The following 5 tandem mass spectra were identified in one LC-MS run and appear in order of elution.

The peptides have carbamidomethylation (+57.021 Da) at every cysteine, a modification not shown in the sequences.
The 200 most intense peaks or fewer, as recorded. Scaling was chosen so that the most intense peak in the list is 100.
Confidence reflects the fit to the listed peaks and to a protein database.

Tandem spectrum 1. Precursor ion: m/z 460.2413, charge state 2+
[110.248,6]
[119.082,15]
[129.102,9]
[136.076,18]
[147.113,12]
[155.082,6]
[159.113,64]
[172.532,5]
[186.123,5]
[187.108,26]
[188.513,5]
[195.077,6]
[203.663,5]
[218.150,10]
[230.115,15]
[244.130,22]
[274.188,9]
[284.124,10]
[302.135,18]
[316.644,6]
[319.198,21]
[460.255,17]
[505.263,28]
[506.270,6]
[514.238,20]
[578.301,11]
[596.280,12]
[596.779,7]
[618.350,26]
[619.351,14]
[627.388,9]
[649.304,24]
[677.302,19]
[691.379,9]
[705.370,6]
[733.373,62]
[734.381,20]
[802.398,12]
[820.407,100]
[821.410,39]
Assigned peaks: y1-H2O 129.102 | y1 147.113 | a2 159.113 | b2 187.108 | y2 218.150 | y5-H2O 2+ 244.130 | b3-H2O 284.124 | b3 302.135 | y3 319.198 | y5 505.263 | y5 isotope 506.270 | y6 618.350 | y6 isotope 619.351 | y7 733.373 | y7 isotope 734.381 | y8-H2O 802.398 | y8 820.407 | y8 isotope 821.410
Shortlist:
- VSDLGETAK	confident
Mass error: +2.4 ppm | Bond coverage: 7 of 8 | From protein: Aconitate hydratase, mitochondrial (BV898_13233, A0A1W0WBG3) | Taxon: Hypsibius exemplaris

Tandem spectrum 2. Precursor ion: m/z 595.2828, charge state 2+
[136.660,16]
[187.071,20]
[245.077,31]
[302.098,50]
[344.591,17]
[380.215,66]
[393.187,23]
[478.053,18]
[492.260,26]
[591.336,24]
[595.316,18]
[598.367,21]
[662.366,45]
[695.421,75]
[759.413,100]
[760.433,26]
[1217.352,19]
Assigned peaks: b2 187.071 | internal DE 245.077 | b3 302.098 | y7 2+ 380.215 | y3 393.187 | y4 492.260 | y5 591.336 | y6-CH4SO 598.367 | y6 662.366 | y7-CH4SO 695.421 | y7 759.413
Shortlist:
- ADDEPAVVM(+15.99)AR	confident
Mass error: +5.5 ppm | Bond coverage: 7 of 10 | From protein: GTP:AMP phosphotransferase, mitochondrial (BV898_13950, A0A1W0W9A1) | Taxon: Hypsibius exemplaris

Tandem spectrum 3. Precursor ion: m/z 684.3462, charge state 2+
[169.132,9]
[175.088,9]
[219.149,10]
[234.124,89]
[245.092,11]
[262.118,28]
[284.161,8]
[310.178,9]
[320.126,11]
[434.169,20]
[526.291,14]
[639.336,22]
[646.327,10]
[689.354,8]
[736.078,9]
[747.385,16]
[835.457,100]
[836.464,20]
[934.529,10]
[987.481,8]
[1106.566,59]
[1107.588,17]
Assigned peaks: a2 234.124 | b2-NH3 245.092 | b2 262.118 | internal PVS 284.161 | y2 310.178 | internal FGD 320.126 | b4 434.169 | internal PVSIE 526.291 | y5 639.336 | internal PVSIEY 689.354 | y7 835.457 | y7 isotope 836.464 | y8 934.529 | y10 1106.566
Shortlist:
- NFGDVPVSIEYK	fairly confident
Mass error: +0.7 ppm | Bond coverage: 5 of 11 | From protein: Myo-inositol-1-phosphate synthase GAPDH-like domain-containing protein (BV898_05794, A0A1W0WYG7) | Taxon: Hypsibius exemplaris

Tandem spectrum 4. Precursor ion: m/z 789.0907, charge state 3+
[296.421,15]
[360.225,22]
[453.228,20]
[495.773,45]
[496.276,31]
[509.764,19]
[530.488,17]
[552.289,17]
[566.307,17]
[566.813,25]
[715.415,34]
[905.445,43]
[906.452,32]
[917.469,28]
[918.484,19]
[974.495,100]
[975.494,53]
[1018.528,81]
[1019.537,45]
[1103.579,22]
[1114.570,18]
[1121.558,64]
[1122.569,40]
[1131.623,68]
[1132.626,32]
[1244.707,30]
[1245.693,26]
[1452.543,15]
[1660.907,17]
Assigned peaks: y3 360.225 | b9 2+ 453.228 | b10 2+ 509.764 | y11-H2O 2+ 552.289 | b11 2+ 566.307 | y7 715.415 | b9 905.445 | b9 isotope 906.452 | y9 917.469 | b18 2+ 918.484 | y10 974.495 | y10 isotope 975.494 | b10 1018.528 | b10 isotope 1019.537 | b11-NH3 1114.570 | y11 1121.558 | y11 isotope 1122.569 | b11 1131.623 | b11 isotope 1132.626 | b12 1244.707
Shortlist:
- TPAVIHDNGILLFGSDGQAVNVK	fairly confident
Mass error: +2.8 ppm | Bond coverage: 9 of 22 | From protein: formyltetrahydrofolate dehydrogenase (BV898_07022, A0A1W0WUY6) | Taxon: Hypsibius exemplaris

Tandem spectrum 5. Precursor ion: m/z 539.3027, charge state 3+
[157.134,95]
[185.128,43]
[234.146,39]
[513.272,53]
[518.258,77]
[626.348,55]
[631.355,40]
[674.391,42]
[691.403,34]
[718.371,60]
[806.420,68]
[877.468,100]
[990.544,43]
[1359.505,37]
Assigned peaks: a2 157.134 | b2 185.128 | y2 234.146 | b5 513.272 | b6 626.348 | y7 691.403 | y8 806.420 | y9 877.468 | y10 990.544
Shortlist:
- AIEAQLLADSGTLVSK	fairly confident
Mass error: +2.1 ppm | Bond coverage: 7 of 15 | From protein: 26S proteasome non-ATPase regulatory subunit 3 (BV898_01860, A0A1W0XAM2) | Taxon: Hypsibius exemplaris

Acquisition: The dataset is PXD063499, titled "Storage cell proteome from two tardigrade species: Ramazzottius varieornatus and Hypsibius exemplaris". Species listed for the study: Ramazzottius varieornatus and Hypsibius exemplaris. Conditions of this sample: material: storage cells; treatment: starved 48 h. Proteins were digested with trypsin. Mass spectrometer Orbitrap Exploris 480, fragmentation HCD.